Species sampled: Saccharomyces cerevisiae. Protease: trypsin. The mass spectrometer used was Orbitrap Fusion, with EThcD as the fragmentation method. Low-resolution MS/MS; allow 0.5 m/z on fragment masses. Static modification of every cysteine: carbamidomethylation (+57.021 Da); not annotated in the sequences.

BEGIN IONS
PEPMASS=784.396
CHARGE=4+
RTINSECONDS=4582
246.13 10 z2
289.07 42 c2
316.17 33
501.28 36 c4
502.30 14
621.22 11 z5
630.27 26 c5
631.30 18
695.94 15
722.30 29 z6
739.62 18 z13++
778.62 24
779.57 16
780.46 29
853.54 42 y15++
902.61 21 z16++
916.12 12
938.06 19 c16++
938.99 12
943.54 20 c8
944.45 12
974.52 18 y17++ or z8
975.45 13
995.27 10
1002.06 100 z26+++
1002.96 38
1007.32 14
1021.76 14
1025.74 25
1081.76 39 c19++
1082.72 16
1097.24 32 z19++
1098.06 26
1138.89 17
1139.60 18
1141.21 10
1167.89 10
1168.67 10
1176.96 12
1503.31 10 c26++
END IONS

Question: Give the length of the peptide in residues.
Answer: 27 amino acid residues.

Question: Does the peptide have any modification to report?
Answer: No, nothing to report.

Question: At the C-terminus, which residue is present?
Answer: Lysine (K)

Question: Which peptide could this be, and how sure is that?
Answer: DRVLELLSNFQNLVSEISSDHTFVEDK, probability 99%

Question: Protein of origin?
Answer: Coatomer subunit delta (RET2, P43621), residues 27 to 53.

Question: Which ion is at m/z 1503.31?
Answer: The ion observed at m/z 1503.31 is c26++. It represents the first 26 residues (DRVLELLSNFQNLVSEISSDHTFVED), charge 2+.

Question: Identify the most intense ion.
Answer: That peak, m/z 1002.06, is z26+++: the last 26 residues (RVLELLSNFQNLVSEISSDHTFVEDK), charge 3+.

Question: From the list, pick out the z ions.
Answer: z2, z5, z6, z13, z16, z19 and z26.